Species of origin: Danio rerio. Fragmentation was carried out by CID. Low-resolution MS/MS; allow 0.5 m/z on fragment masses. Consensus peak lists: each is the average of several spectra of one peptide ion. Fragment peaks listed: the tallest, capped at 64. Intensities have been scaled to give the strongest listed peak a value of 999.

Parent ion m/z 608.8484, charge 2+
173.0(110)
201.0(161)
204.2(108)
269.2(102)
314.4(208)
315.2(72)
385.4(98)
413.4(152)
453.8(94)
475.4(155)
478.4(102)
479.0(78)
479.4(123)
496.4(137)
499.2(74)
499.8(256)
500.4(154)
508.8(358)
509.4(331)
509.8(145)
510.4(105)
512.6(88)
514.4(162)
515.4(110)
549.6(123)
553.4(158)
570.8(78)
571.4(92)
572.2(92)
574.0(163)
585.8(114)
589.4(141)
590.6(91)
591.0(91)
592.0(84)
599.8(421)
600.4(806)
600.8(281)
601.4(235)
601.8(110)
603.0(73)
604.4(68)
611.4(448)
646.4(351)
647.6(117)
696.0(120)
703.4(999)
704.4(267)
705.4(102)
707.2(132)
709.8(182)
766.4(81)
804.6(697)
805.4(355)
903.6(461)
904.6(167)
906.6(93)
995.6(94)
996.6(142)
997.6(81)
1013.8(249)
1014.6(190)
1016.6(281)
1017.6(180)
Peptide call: TVIVTGGNTGIGK (99%)
Explained intensity: 51%
Bonds covered: 8 of 12
Residues the ladder does not order: T1-V2, T9-I11, G12-K13
Fragment matches: 204.2 is y2, 475.4 is y5, 589.4 is y6, 646.4 is y7, 703.4 is y8, 804.6 is y9, 903.6 is y10, 1016.6 is y11, 508.8 is y11(2+), 314.4 is b3, 413.4 is b4, 514.4 is b5, 571.4 is b6, 496.4 is b5-18, 553.4 is b6-18, 995.6 is b11-18, 996.6 is b11-17, 385.4 is a4, 599.8 is prec-18(2+), 647.6 is y7 13C, 704.4 is y8 13C, 805.4 is y9 13C, 904.6 is y10 13C, 997.6 is b11-17 13C, 1017.6 is y11 13C